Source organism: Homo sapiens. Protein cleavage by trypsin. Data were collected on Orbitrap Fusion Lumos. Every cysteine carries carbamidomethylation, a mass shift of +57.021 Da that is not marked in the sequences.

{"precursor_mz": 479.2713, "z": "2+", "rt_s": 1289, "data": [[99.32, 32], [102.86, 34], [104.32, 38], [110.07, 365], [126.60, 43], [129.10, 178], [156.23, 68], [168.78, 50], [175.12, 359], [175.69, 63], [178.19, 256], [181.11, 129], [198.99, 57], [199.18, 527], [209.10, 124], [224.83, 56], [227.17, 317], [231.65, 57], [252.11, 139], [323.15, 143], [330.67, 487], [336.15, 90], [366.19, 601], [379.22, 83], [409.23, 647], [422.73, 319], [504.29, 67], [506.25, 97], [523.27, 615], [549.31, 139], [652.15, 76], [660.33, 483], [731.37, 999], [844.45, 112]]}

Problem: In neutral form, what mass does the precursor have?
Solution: 956.528 Da = 2 × (m/z − 1.00728).

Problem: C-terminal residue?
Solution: Arginine, R.

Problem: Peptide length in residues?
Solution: Length: 8 residues.

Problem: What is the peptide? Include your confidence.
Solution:
1. LLAHNPHR	99%

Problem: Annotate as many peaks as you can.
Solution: 110.07 imm H, 175.12 y1, 181.11 AH-CO internal, 199.18 a2, 209.10 AH internal, 227.17 b2, 252.11 HN internal, 323.15 AHN internal, 330.67 y5 2+, 366.19 y6 2+, 409.23 y3, 422.73 y7 2+, 506.25 y4-NH3, 523.27 y4, 549.31 b5, 660.33 y5, 731.37 y6, 844.45 y7

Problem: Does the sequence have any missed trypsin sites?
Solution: No, none.

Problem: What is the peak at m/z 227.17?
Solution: The peak at m/z 227.17 is b2: the first 2 residues (LL), charge 1+.

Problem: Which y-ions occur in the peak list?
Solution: y1, y3, y4, y5, y6 and y7.